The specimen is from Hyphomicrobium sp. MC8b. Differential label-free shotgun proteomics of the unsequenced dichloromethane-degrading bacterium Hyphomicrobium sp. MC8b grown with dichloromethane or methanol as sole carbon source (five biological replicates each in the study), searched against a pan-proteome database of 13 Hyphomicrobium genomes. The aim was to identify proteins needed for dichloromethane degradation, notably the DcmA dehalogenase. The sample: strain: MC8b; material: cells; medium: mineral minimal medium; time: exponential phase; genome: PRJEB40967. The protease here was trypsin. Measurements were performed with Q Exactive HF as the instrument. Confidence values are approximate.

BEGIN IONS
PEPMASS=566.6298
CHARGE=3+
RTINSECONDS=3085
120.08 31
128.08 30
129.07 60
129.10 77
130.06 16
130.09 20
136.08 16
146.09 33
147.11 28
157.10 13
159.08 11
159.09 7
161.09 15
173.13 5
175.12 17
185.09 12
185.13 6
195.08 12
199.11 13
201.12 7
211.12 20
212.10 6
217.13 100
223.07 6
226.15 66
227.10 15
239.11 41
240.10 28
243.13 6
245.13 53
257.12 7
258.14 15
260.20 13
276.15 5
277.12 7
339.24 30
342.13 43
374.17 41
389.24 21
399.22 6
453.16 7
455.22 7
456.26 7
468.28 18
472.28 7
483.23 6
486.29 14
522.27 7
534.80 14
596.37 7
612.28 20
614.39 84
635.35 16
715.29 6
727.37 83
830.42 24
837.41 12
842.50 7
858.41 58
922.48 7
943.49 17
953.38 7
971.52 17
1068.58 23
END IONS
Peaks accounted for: y(5) at 614.39, y(1)-H2O at 129.10, internal PED at 342.13, internal PFE at 374.17, b(2)-H2O at 239.11, imm(F) at 120.08, internal IPK at 339.24, b(2)-NH3 at 240.10, y(1) at 147.11, y(9) at 1068.58, y(3) at 389.24, y(1)-NH3 at 130.09, b(5)-H2O at 612.28, internal PKIE at 468.28, y(2)-H2O at 258.14, y(9)++ at 534.80, b(2) at 257.12, y(5)-H2O at 596.37, y(7) at 842.50, internal PFEPED at 715.29, b(4)-H2O at 483.23, y(2) at 276.15
Peptide candidates: {"QQPFEPEDIPKIEK": "99%"}
Mods: none
Chemical formula: C77H120N18O25
Calculated monoisotopic mass: 1696.8672 Da
Error: +0.2 ppm
Matched intensity: 40%
Backbone bonds with an ion: 7 of 13
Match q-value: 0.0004
Protein: Threonine--tRNA ligase (thrS, N0B2R4)